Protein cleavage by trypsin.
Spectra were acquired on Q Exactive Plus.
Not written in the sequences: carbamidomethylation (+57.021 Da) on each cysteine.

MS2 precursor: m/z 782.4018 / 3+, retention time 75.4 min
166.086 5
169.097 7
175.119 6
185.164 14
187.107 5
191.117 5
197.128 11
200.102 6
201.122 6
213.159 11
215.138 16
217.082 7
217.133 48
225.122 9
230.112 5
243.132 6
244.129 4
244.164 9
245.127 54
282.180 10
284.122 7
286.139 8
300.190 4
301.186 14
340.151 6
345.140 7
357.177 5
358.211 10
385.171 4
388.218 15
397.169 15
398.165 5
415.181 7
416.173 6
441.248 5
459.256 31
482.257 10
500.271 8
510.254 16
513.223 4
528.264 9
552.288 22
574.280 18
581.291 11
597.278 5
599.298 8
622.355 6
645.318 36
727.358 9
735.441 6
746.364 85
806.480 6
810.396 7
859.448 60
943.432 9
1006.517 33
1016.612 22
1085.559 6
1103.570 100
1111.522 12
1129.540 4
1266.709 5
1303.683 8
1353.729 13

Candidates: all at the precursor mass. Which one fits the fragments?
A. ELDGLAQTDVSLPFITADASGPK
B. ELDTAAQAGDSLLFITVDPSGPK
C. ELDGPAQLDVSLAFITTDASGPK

The peptide is ELDGLAQTDVSLPFITADASGPK (A).

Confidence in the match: confident, 99%
Fragment annotation: 169.097 [int(VS-18)], 187.107 [int(VS)], 200.102 [int(AQ)], 201.122 [int(SL)], 215.138 [a2], 217.082 [int(TD)], 217.133 [int(PF-28)], 225.122 [b2-18], 230.112 [int(QT)], 243.132 [b2], 244.164 [y2], 245.127 [int(PF)], 282.180 [int(VSL-18)], 286.139 [int(LDG)], 300.190 [int(VSL)], 301.186 [y3], 340.151 [b3-18], 345.140 [int(QTD)], 357.177 [int(DGLA)], 358.211 [int(LPF)], 388.218 [y4], 397.169 [b4-18], 415.181 [b4], 416.173 [int(AQTD)], 441.248 [y5-18], 459.256 [y5], 500.271 [a5], 510.254 [b5-18], 528.264 [b5], 552.288 [y11(2+)], 574.280 [y6], 581.291 [b6-18], 599.298 [b6], 645.318 [y7], 727.358 [b7], 746.364 [y8], 810.396 [b8-18], 859.448 [y9], 943.432 [b9], 1006.517 [y10], 1085.559 [y11-18], 1103.570 [y11], 1111.522 [b11-18], 1129.540 [b11], 1303.683 [y13]